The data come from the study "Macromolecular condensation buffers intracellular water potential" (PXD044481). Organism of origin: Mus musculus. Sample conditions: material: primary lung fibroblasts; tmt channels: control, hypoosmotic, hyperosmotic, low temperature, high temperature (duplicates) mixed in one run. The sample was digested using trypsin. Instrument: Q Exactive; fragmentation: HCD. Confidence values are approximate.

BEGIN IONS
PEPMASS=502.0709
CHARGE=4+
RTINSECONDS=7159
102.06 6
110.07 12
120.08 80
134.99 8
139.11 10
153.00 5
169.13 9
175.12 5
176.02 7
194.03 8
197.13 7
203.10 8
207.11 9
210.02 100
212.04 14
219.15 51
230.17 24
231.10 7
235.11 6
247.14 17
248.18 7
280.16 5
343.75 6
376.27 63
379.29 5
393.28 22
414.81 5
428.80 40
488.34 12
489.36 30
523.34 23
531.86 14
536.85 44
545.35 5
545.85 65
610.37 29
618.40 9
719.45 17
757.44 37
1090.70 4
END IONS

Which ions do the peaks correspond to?
y1+ at 376.27, y2+ at 489.36, y3+ at 618.40, y4+ at 719.45, b2++ at 343.75, b3++ at 393.28, b4++ at 428.80, b6+ at 1090.70, b6++ at 545.85, b6-H2O++ at 536.85, int PV-CO at 169.13, int PV at 197.13, int TE-CO at 203.10, int FS-CO at 207.11, int TE at 231.10, int FS at 235.11, Imm-E at 102.06, Imm-F at 120.08, tag ion at 230.17

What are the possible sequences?
* (+229.16)-K(+229.16)VVAFSPVTELK(+229.16) (0.99)